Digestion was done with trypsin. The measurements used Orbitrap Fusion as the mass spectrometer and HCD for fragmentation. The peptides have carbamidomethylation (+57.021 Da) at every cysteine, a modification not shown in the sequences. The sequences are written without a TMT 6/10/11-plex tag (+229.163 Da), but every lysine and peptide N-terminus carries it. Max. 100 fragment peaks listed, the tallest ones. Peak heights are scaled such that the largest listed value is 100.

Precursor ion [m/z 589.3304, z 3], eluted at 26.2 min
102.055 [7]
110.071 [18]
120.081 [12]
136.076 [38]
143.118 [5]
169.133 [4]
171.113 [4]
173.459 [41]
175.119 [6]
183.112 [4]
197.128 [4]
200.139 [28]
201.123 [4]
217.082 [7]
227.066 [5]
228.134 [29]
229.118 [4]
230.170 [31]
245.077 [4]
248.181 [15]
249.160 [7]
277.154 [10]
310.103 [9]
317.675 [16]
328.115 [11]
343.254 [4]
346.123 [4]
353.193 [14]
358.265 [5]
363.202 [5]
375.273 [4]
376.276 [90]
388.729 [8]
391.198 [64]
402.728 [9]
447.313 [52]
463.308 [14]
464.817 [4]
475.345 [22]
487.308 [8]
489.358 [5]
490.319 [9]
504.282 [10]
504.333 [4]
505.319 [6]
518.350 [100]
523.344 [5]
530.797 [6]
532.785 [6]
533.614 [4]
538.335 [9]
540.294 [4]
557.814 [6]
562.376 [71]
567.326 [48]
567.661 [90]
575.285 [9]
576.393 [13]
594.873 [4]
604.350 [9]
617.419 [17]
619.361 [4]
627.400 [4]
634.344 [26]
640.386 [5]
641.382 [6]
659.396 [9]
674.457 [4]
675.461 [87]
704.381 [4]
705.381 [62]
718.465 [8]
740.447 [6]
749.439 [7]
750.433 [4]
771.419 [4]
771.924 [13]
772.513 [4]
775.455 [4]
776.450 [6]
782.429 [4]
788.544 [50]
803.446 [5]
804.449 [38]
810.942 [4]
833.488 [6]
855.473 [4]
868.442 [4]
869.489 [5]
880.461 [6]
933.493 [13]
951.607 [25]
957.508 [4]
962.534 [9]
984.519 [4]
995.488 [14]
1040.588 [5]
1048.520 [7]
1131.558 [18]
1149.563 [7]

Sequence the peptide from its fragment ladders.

In neutral form, the 3+ precursor at m/z 589.3304 has a mass of 1764.969 Da.

y series from the C-terminal end, starting value H2O + H+ (19.018):
y1 376.276: +357.258 = K(+229.16)
y2 447.313: +71.037 = A
y3 518.350: +71.037 = A
y4 617.419: +99.069 = V
y5 718.465: +101.046 = T
y6 833.488: +115.023 = D
y7 962.534: +129.046 = E
MH+ - last y ion: 803.44 = a gap, left open

b ladder (N-terminus first), start = proton (1.007):
b 487.308: +486.301 = perhaps R + T, after taking off the terminal +229.16 (order unknown)
b 634.344: +147.036 = M(+15.99)
b 705.381: +71.037 = A
b 804.449: +99.068 = V
b 933.493: +129.044 = E
b 1048.520: +115.027 = D
b 1149.563: +101.043 = T

Putting the steps together: [gap 486.301]M(ox)AVEDTVAAK. This is not a full sequence.

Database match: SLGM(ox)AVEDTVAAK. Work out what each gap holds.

Gap 486.301 -> (tmt)-SLG (486.300)
The whole peptide comes to 1764.970 Da, against 1764.969 measured.

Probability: 0.99
Identified fragments: Imm-E = 102.06; tag ion = 230.17; EDT-H2O internal = 328.12; EDT internal = 346.12; y1-H2O = 358.27; y1 = 376.28; y2 = 447.31; b3 = 487.31; y3 = 518.35; y9-H2O 2+ = 557.81; y4 = 617.42; b4 = 634.34; b5-CH4SO = 641.38; b5 = 705.38; y5 = 718.47; b6-CH4SO = 740.45; a6 = 776.45; b6 = 804.45; y6 = 833.49; b7-CH4SO = 869.49; b7 = 933.49; y7 = 962.53; b8-CH4SO = 984.52; b8 = 1048.52; b9-H2O = 1131.56; b9 = 1149.56